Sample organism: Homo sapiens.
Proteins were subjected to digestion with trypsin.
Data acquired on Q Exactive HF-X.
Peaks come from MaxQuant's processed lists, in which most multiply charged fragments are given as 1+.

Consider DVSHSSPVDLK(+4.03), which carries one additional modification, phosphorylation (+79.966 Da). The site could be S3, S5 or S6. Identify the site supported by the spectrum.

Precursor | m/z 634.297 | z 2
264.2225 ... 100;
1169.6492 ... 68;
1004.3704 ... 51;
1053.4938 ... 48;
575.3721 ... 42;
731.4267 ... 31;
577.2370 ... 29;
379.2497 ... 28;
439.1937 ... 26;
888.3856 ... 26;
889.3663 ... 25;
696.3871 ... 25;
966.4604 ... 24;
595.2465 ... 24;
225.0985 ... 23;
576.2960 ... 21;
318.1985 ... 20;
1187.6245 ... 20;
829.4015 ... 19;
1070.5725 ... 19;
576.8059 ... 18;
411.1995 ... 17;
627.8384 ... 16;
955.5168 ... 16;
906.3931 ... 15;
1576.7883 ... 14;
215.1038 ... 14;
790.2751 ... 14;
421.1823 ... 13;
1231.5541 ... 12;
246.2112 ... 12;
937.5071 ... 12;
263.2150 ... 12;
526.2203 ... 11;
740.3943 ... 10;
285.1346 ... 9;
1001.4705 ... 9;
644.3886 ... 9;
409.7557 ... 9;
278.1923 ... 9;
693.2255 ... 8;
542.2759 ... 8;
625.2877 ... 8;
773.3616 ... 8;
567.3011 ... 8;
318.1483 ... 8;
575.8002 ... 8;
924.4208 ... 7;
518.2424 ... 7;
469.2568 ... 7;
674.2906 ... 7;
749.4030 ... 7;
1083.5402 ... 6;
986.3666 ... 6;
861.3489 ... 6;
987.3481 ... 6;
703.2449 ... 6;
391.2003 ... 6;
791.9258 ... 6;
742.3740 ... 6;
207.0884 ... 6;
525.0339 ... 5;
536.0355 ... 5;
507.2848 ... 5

Localization to S6 is in line with b5 at 526.2203 and y6 at 742.3740; localization to S5 is not. Evidence: b4 at 439.1937, y7 at 829.4015 and y8 at 966.4604. Fits S6. Does not fit S3. The site of modification is S6; the peptide is DVSHSS(+79.97)PVDLK(+4.03).

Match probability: 0.98
Identified fragments: y2 264.2225, y3 379.2497, y5 575.3721, y6 742.3740, y7 829.4015, y8 966.4604, y9 1053.4938, b2 215.1038, b4 439.1937, b5 526.2203, b6 693.2255, b7 790.2751, b9 1004.3704, y2-H2O 246.2112, y6-H3PO4 644.3886, y7-H3PO4 731.4267, y9-H3PO4 955.5168, y9-H2O++ 518.2424, b4-H2O 421.1823, b6-H3PO4 595.2465, b9-H3PO4 906.3931, b9-H2O 986.3666, a4 411.1995, precursor-H2O++ 625.2877, int. SH-H2O 207.0884, int. SH 225.0985